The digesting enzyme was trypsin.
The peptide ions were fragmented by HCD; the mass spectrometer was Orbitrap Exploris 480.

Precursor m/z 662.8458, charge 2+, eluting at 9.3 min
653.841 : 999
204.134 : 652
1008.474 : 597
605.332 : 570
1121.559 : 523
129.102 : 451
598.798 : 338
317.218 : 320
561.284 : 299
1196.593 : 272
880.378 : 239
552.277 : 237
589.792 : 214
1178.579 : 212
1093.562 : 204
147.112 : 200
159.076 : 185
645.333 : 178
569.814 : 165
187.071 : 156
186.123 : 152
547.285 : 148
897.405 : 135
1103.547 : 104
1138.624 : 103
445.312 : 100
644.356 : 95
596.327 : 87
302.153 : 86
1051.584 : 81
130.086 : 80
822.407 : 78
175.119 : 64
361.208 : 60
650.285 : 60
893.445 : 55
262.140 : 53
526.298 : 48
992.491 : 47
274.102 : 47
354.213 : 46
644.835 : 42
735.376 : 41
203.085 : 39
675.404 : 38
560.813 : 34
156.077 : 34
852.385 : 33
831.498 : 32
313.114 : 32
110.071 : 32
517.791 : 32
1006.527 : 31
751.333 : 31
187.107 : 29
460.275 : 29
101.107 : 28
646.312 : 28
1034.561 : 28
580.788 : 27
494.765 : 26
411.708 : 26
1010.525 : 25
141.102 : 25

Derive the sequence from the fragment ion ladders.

For precursor m/z 662.8458 and charge 2+: neutral mass 1323.677 Da.

Beginning at water plus a proton (19.018), read the y ions from the C-terminus:
y1 147.112: +128.094 = K
y2 204.134: +57.022 = G
y3 317.218: +113.084 = L/I
y4 445.312: +128.094 = K
y6 675.404: +230.092 = possibly E + T, or M + V (order not shown)
y7 831.498: +156.094 = R
y9 1051.584: +220.086 = possibly G + Y (order not shown)
y10 1138.624: +87.040 = S
Going from the last y ion to the whole peptide (MH+): 186.06 = possibly W, or A + D, or E + G (order not shown)

b series, N-terminal residue first, counted from a proton (1.007):
b? 187.071: +186.064 = possibly W, or A + D, or E + G (order not shown)
b? 274.102: +87.031 = S
b? 650.285: +376.183 = residues not identified by this step
b? 751.333: +101.048 = T
b? 880.378: +129.045 = E
b? 1008.474: +128.096 = K
b? 1121.559: +113.085 = L/I
b? 1178.579: +57.020 = G
From the end of the b ladder to the whole peptide (MH+, less water): 128.09 = K

Together the steps give (186.064 Da)S(220.086 Da)RTEKLGK, with each open stretch written as its mass. Mass does not tell L from I, so L stands for either.

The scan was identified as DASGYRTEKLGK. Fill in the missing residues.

186.064 = DA (calculated 186.064)
220.086 = GY (calculated 220.085)
Its calculated mass is 1323.678 Da, and the precursor gives 1323.677.

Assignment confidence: confident
Peaks accounted for: 101.107 = immonium K; 129.102 = y1-H2O; 130.086 = y1-NH3; 147.112 = y1; 159.076 = a2; 186.123 = y2-H2O; 187.071 = b2; 187.107 = y2-NH3; 204.134 = y2; 274.102 = b3; 313.114 = b4-H2O; 317.218 = y3; 445.312 = y4; 526.298 = y9^2; 552.277 = b10-H2O^2; 560.813 = y10-H2O^2; 561.284 = b10^2; 569.814 = y10^2; 580.788 = b11-H2O^2; 589.792 = b11^2; 596.327 = y11-H2O^2; 605.332 = y11^2; 650.285 = b6; 653.841 = p-H2O^2; 675.404 = y6; 751.333 = b7; 831.498 = y7; 852.385 = a8; 880.378 = b8; 1008.474 = b9; 1034.561 = y9-NH3; 1051.584 = y9; 1093.562 = a10; 1103.547 = b10-H2O; 1121.559 = b10; 1138.624 = y10; 1178.579 = b11